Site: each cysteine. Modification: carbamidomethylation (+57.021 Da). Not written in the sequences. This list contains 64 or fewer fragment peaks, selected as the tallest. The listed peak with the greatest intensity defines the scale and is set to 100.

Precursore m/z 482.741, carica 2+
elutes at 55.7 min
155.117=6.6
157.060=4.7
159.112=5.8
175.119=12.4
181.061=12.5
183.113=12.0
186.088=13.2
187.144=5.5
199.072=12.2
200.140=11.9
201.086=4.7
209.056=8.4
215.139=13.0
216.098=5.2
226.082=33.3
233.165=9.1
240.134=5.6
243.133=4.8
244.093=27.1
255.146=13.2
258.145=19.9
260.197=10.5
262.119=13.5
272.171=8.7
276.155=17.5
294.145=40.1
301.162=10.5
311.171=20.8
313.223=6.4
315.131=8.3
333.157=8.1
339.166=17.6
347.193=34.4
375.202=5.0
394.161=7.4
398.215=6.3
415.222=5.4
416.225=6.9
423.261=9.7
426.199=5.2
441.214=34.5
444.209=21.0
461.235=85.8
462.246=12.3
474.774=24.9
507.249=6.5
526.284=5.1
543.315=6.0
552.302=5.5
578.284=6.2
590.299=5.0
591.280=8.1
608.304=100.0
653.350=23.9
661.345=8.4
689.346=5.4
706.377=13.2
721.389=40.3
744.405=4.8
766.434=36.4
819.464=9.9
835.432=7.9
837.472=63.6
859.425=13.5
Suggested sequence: ENLFNAEK
Chance of being right: 99%
Modified residues: none
Calculated monoisotopic mass: 963.4662 Da
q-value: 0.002
Species: Aquifex aeolicus
Precursor neutral mass: 963.467 Da
Specificity: one end was not made by the enzyme
Stretches of unproven order: E7-K8
Identified fragments: y_5 = 608.304; y_4 = 461.235; y_6 = 721.389; y_3 = 347.193; b_2-H2O = 226.082; b_2 = 244.093; y_4-NH3 = 444.209; y_2-H2O = 258.145; b_3-H2O = 339.166; y_2 = 276.155; int FN = 262.119; int NA = 186.088; int NAE = 315.131; int FNA = 333.157; y_5-NH3 = 591.280; y_7 = 835.432; a_2 = 216.098; y_5-H2O = 590.299; int NLF = 375.202; int AE = 201.086

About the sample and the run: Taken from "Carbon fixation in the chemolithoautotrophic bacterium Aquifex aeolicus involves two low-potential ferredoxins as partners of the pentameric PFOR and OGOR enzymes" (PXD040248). The origin of the sample is Aquifex aeolicus. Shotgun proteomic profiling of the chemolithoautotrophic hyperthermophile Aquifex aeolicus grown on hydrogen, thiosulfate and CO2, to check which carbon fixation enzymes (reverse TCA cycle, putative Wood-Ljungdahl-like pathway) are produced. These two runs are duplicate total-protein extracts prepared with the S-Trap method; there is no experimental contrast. The sample: strain: VF5; material: cells; medium: SME mineral medium with thiosulfate under H2/CO2; time: late exponential phase; extract: total protein extract (5% SDS), S-Trap digestion. Digestion of the proteins employed trypsin. The mass spectrometer used was Q Exactive, with HCD as the fragmentation method.